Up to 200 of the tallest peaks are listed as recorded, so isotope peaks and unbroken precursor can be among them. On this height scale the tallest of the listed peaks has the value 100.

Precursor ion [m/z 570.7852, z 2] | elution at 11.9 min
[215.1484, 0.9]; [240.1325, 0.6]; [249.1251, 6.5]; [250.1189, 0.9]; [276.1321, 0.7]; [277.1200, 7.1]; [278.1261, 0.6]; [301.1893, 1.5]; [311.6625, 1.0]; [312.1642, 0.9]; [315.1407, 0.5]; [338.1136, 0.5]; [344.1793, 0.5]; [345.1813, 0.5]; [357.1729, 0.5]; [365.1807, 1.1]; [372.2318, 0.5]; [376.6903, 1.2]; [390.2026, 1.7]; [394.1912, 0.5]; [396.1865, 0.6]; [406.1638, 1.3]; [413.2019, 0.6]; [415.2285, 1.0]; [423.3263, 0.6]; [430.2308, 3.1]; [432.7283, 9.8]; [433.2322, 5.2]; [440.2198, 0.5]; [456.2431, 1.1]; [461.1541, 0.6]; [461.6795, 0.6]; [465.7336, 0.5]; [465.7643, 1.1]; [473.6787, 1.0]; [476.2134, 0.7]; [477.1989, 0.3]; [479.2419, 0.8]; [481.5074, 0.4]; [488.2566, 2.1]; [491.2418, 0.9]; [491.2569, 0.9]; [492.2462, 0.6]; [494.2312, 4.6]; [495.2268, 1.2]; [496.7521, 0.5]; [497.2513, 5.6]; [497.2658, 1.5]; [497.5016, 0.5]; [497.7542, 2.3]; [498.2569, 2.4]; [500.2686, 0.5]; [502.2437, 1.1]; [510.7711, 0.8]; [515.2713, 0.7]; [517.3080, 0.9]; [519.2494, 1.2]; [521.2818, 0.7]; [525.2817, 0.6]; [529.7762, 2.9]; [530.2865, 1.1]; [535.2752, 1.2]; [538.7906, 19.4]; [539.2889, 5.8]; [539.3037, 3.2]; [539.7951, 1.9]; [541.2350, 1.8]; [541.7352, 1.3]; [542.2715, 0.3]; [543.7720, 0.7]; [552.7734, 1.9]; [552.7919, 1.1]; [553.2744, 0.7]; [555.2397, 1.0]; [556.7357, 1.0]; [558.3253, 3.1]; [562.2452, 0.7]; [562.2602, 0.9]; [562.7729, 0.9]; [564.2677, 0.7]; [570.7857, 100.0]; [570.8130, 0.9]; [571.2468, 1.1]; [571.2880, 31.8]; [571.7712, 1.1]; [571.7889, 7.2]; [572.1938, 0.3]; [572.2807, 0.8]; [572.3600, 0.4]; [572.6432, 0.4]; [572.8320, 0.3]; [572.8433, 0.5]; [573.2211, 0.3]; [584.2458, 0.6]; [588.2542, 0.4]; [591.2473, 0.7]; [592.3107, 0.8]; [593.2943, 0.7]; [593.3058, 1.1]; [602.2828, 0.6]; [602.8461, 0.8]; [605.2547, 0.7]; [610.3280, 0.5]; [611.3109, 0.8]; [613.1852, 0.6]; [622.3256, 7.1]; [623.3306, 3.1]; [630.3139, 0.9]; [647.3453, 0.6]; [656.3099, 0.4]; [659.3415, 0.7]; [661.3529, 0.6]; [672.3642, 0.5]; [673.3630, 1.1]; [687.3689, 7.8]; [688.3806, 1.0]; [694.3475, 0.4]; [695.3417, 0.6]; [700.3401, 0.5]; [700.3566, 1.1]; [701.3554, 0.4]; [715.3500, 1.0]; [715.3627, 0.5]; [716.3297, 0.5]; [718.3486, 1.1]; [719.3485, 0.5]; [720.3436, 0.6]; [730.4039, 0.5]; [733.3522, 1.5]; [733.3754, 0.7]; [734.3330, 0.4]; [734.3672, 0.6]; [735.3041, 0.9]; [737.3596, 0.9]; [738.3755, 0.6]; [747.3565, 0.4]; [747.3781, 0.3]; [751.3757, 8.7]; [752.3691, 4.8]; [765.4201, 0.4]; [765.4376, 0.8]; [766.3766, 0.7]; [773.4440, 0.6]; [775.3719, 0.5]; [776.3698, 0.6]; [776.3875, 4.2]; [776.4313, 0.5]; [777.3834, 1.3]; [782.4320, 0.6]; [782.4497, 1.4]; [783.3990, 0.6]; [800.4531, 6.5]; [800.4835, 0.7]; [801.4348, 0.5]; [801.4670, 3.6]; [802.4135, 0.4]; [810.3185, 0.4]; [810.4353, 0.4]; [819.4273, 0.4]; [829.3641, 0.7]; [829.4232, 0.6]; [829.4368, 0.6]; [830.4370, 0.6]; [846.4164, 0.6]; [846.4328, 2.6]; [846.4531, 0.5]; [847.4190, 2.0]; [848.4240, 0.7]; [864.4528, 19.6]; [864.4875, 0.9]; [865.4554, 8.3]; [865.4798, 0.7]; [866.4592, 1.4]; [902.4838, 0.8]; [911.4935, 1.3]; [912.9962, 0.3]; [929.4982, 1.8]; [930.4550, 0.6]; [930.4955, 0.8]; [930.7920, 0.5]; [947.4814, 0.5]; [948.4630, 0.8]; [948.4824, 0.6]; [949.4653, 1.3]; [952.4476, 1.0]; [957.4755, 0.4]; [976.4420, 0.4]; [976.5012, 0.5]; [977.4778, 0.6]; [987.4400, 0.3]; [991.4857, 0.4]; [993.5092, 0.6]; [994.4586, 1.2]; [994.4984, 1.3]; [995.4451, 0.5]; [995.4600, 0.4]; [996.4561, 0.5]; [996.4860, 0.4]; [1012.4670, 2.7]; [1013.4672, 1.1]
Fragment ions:
365.18,y3 +AM[+15.9949]K
494.23,y4 +E
622.33,y5 +K
311.66,y5++
751.38,y6 +E
864.45,y7 +L
432.73,y7++
993.51,y8 +E
497.25,y8++
277.12,b2 +FE
390.20,b3 +L
519.25,b4 +E
647.35,b5 +K
776.39,b6 +E
847.42,b7 +A
994.46,b8 +M[+15.9949]
301.19,y3-CH4SO
430.23,y4-CH4SO
476.21,y4-H2O
477.20,y4-NH3
558.33,y5-CH4SO
687.37,y6-CH4SO
733.35,y6-H2O
734.33,y6-NH3
800.45,y7-CH4SO
846.43,y7-H2O
929.50,y8-CH4SO
630.31,b5-NH3
829.42,b7-H2O
930.46,b8-CH4SO
976.44,b8-H2O
249.13,a2
819.43,a7
538.79,p-CH4SO++
570.79,p++
278.13,b2 iso1
433.23,y7++ iso1
497.75,y8++ iso1
498.26,y8++ iso2
539.29,p-CH4SO++ iso1
539.80,p-CH4SO++ iso2
571.29,p++ iso1
571.79,p++ iso2
623.33,y5 iso1
848.42,b7 iso1
865.46,y7 iso1
866.46,y7 iso2
930.50,y8-CH4SO iso1
995.46,b8 iso1
Best candidate: FELEKEAM[+15.9949]K, probability 99%
Modified residues: oxidation on M8
Precursor mass error: +2.3 ppm
Explained intensity: 71%
Bond coverage: 8 of 8
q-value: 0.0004
Organism: Pichia kudriavzevii
Order not shown by the fragments: none

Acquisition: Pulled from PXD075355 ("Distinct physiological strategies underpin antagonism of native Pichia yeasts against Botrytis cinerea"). The study's record names Pichia kudriavzevii and Pichia kluyveri. Tryptic peptides (200 ng) separated on nanoElute C18 column with 20-min gradient; timsTOF Pro 2, DDA-PASEF, m/z 100–1700, label-free; identification with PEAKS. Cleaved with trypsin. Measurements were performed with timsTOF Pro as the instrument.